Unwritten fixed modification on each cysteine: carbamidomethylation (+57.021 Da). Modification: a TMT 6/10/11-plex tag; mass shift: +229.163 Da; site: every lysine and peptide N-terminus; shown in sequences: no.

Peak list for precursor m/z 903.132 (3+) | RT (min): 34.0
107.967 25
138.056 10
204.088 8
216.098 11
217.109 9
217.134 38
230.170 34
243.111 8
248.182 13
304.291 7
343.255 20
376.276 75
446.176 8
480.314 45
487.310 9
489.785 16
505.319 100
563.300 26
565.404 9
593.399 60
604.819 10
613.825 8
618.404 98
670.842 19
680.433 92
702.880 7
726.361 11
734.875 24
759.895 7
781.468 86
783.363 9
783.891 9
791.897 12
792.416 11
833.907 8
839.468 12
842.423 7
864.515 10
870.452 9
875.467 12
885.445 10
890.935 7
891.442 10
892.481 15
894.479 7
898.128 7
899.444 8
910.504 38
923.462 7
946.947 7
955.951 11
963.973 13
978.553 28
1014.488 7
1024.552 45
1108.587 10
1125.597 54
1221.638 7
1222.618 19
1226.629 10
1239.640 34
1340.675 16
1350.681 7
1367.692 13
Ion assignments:
ion	m/z
int TN	216.098
tag ion	230.170
int NQ	243.111
b1	343.255
y1	376.276
b2	480.314
y2-H2O	487.310
b7^2	489.785
y2	505.319
b8^2	563.300
a3	565.404
b3	593.399
b9-H2O^2	604.819
b9^2	613.825
y3	618.404
b10^2	670.842
b4	680.433
b11-NH3^2	726.361
b11^2	734.875
y4	781.468
b12^2	791.897
b13-NH3^2	833.907
b13^2	842.423
b6	864.515
b14-NH3^2	890.935
b14-NH3^2+i	891.442
b14^2	899.444
y5	910.504
b15^2	963.973
b7	978.553
y15^2	1014.488
y6	1024.552
b8	1125.597
y8-H2O	1221.638
y8-NH3	1222.618
y8	1239.640
b10	1340.675
y9-NH3	1350.681
y9	1367.692
Suggested sequence: LHISPSNM(ox)TNQNTNEYLEK (prob. 99%)
Molecular formula: C110[13C]8H189N29[15N]2O39S | Measured neutral mass: 2706.374 Da | Order not shown by the fragments: P5-S6

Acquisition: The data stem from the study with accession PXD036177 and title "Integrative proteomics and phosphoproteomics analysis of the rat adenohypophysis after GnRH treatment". Species sampled: Rattus norvegicus. The sample: material: adenohypophysis; multiplexed conditions: negative control and GnRH (gonadorelin) treated. Digestion protease: trypsin. The mass spectrometer used was Q Exactive HF, with HCD as the fragmentation method.